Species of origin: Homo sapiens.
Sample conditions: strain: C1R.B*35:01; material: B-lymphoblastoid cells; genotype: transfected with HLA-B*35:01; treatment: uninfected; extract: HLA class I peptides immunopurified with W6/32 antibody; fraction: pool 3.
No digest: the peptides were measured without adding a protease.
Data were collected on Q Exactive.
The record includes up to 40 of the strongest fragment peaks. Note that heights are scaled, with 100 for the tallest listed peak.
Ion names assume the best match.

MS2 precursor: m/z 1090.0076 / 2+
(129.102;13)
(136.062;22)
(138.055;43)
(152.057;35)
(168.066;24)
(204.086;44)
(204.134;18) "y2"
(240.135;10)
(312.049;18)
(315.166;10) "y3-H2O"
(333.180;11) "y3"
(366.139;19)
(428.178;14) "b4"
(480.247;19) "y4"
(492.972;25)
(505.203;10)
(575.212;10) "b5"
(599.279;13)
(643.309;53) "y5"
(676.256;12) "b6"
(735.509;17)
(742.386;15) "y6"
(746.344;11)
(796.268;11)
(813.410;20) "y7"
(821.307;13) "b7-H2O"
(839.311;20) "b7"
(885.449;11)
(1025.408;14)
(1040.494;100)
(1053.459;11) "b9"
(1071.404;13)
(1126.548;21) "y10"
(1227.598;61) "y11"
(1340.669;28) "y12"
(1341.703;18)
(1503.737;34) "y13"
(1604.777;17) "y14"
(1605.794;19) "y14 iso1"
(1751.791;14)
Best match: DPTNM[Oxidation]TYITNQAAVYFEKG
Estimated probability: 0.99
Other contenders: none
PTMs: oxidation on M5 | Theoretical neutral mass: 2177.9939 Da | Error: +3.1 ppm | Intensity explained: 46% | Backbone bonds with an ion: 12 of 18 | Protein match: Stress-induced-phosphoprotein 1 (STIP1, P31948) | Protein positions: 255-273 | Protein's organism: Homo sapiens | Measured neutral mass: 2178.001 Da